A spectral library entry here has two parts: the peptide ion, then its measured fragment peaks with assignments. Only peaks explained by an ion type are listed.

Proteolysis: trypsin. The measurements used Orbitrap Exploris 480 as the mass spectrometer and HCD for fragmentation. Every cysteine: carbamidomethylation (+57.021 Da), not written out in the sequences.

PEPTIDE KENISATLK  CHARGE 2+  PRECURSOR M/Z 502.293
129.10,999 y(1)-H2O
130.09,214 y(1)-NH3
147.11,358 y(1)
240.13,85 b(2)-H2O
258.14,214 b(2)
260.20,75 y(2)
493.78,47 prec-NH3²⁺
519.31,50 y(5)
746.44,60 y(7)
875.48,99 y(8)
Chance of being right: 0.99